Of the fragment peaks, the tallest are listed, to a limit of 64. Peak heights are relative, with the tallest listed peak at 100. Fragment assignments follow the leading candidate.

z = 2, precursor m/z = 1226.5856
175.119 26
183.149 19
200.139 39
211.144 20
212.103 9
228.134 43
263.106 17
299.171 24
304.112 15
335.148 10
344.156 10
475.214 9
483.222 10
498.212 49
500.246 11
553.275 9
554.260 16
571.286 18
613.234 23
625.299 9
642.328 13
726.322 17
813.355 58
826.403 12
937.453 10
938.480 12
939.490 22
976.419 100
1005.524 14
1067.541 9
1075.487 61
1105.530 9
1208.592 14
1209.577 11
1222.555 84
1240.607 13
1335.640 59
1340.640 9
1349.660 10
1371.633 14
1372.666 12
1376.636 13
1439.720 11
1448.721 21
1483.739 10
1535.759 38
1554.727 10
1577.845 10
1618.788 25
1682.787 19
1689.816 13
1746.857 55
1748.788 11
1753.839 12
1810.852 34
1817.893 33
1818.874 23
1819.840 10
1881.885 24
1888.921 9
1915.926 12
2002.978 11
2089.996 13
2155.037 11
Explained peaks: 175.12 = y1 +R; 335.15 = y2 +C(cam); 498.21 = y3 +Y; 613.23 = y4 +D; 726.32 = y5 +L; 813.36 = y6 +S; 976.42 = y7 +Y; 1075.49 = y8 +V; 1222.56 = y9 +F; 1335.64 = y10 +L; 1448.72 = y11 +L; 1535.76 = y12 +S; 1682.79 = y13 +M(ox); 1753.84 = y14 +A; 1810.85 = y15 +G; 1881.89 = y16 +A; 228.13 = b2 +NI; 299.17 = b3 +A; 500.25 = b6 +SGG; 571.29 = b7 +A; 1618.79 = y13-CH4SO; 1746.86 = y15-CH4SO; 1817.89 = y16-CH4SO; 1888.92 = y17-CH4SO; 2002.98 = y19-CH4SO; 2090.00 = y20-CH4SO; 483.22 = b6-NH3; 553.28 = b7-H2O; 554.26 = b7-NH3; 625.30 = b8-NH3; 200.14 = a2
Best hit: NIASGGAAGAM(ox)SLLFVYSLDYC(cam)R (firm)
Chemical formula: C107H166N28O34S2; Share of listed intensity explained: 70%; Bond coverage: 19 of 22; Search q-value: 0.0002

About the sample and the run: The sample is from Pocillopora acuta. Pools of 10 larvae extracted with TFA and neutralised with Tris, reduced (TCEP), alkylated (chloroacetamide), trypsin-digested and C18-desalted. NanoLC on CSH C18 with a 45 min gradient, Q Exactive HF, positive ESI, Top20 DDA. Sample conditions: material: whole larvae (pool of 10); time: stage 4 settler. The proteins underwent trypsin digestion. The instrument in this experiment was Q Exactive HF; ions were fragmented by HCD.